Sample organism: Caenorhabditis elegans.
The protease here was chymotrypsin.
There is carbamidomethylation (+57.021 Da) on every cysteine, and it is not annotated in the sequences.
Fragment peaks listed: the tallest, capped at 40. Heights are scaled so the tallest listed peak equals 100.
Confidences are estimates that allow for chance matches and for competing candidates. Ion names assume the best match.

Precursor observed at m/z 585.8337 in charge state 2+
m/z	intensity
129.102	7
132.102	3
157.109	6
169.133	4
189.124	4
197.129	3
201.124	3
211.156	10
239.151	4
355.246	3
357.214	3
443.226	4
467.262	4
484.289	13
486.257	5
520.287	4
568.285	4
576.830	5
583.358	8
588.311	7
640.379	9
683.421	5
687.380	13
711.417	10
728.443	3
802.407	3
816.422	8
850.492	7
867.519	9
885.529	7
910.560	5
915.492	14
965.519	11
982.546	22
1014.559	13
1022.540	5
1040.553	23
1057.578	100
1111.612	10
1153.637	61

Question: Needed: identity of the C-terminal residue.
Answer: Leucine or isoleucine (L/I).

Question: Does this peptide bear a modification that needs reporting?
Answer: No, nothing to report.

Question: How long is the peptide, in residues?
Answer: It contains 11 residues.

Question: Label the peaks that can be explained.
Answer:
mz,ion
132.10,y1 +L
189.12,y2 +G
588.31,y6
687.38,y7 +V
816.42,y8 +E
915.49,y9 +V
1014.56,y10 +V
355.25,b3 +RVV
484.29,b4 +E
583.36,b5 +V
640.38,b6 +G
711.42,b7 +A
867.52,b8 +R
982.55,b9 +D
520.29,b10^2+ +G
443.23,y4-17
239.15,b2-17
467.26,b4-17
850.49,b8-17
965.52,b9-17
1022.54,b10-17
683.42,a7
576.83,p-18^2+

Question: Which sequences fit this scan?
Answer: RVVEVGARDGL (99%)

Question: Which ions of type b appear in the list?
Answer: b3, b4, b5, b6, b7, b8, b9 and b10.

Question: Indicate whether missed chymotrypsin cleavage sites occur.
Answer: No site was missed.

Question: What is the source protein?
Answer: hydroxymethylglutaryl-CoA lyase (CELE_Y71G12B.10, Q95XN1), residues 20 to 30.